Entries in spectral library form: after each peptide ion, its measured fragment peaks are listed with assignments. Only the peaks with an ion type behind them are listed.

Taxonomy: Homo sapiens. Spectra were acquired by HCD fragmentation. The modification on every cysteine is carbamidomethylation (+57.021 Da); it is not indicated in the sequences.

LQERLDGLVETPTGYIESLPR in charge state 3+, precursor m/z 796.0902
101.071 215 immonium Q
102.055 312 immonium E
136.075 999 immonium Y
175.119 65 y1+
272.170 196 y2+
472.286 160 y4+
566.800 301 y10++
601.326 182 y5+
714.403 80 y6+
755.408 59 b6+
812.416 88 b7+
925.510 392 b8+
934.486 245 y8+
1024.580 280 b9+
1035.528 164 y9+
1132.593 540 y10+
1153.605 167 b10+
1233.651 85 y11+
1254.638 73 b11+
Chance of being right: 0.99

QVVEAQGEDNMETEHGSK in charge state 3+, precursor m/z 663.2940
147.112 73 y1+
187.071 160 internal GE
200.103 258 internal AQ
200.139 999 a2+
201.123 236 internal VE-CO
210.123 296 b2-H2O+
228.133 331 b2+
229.117 708 internal VE
230.076 85 internal DN
291.165 527 y3+
300.154 150 internal VEA
309.191 250 b3-H2O+
310.175 482 b3-NH3+
368.154 72 internal TEH
428.224 507 y4+
438.234 266 b4-H2O+
439.219 288 b4-NH3+
509.270 264 b5-H2O+
510.259 66 b5-NH3+
557.269 204 y5+
574.234 175 y10++
637.333 248 b6-H2O+
657.291 293 precursor-H2O+++
657.622 412 precursor-NH3+++
658.315 775 y6+
667.266 430 y12++
694.348 138 b7-H2O+
722.290 182 y13-H2O++
722.790 396 y13-NH3++
758.302 132 y14-NH3++
766.813 469 y14++
769.343 165 y7-H2O+
787.355 810 y7+
822.333 209 y15-H2O++
822.839 260 y15-H2O++ iso1
831.341 239 y15++
880.871 313 y16++
918.400 358 y8+
938.415 202 b9-H2O+
1015.414 68 y9-NH3+
1032.432 285 y9+
1052.462 221 b10-H2O+
1147.471 307 y10+
1148.477 313 y10+ iso1
1316.495 137 y12-NH3+
1333.531 504 y12+
Chance of being right: 0.99

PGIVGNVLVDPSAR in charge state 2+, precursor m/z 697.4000
127.089 74 a2+
129.104 88 internal VG-CO
155.084 234 b2+
157.099 20 internal VG
158.094 26 y1-NH3+
175.121 167 y1+
185.168 22 internal IV-CO
213.162 18 internal IV
229.133 24 y2-NH3+
240.174 36 a3+
246.160 20 y2+
268.169 218 b3+
271.143 33 internal VGN
333.192 77 y3+
339.243 32 a4+
367.240 32 b4+
370.215 20 y7-H2O++
384.230 32 internal IVGN
412.237 27 y4-H2O+
413.219 24 y4-NH3+
424.267 23 b5+
430.244 999 y4+
521.279 105 b6-NH3+
538.308 30 b6+
545.278 25 y5+
644.335 29 y6+
757.434 182 y7+
856.506 69 y8+
970.537 75 y9+
1027.568 205 y10+
1126.634 123 y11+
Chance of being right: 0.99